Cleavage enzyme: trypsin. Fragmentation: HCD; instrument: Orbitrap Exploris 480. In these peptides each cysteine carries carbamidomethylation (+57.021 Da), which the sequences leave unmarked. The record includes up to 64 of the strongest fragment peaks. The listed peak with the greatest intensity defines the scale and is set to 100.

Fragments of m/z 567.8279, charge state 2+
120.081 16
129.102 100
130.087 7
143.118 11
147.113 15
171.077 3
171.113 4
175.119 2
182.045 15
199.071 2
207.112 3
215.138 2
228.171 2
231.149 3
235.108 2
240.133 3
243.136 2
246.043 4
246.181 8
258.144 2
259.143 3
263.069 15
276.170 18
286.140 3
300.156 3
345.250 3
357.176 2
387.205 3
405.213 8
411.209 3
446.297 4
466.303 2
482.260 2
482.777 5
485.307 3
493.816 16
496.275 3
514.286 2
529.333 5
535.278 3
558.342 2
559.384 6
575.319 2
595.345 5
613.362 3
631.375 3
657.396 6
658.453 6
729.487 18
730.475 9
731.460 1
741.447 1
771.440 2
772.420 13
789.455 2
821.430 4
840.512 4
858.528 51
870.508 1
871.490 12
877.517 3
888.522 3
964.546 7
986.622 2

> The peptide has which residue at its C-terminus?
K, that is, lysine.

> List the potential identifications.
GISFVELNKK
Assignment confidence: 99%

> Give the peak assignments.
120.081 immonium F; 129.102 y1-H2O; 130.087 y1-NH3; 143.118 a2; 147.113 y1; 171.113 b2; 240.133 b3-H2O; 258.144 b3; 387.205 b4-H2O; 405.213 b4; 482.777 y8++; 485.307 y4-NH3; 613.362 y5-H2O; 631.375 y5; 877.517 y7; 964.546 y8
Probably mixed in: FKEAVLTVVK (2+, m/z 567.35): 246.181 y2; 276.170 b2; 345.250 y3; 446.297 y4; 559.384 y5; 575.319 b5; 658.453 y6; 729.487 y7; 789.455 b7; 858.528 y8; 888.522 b8; 986.622 y9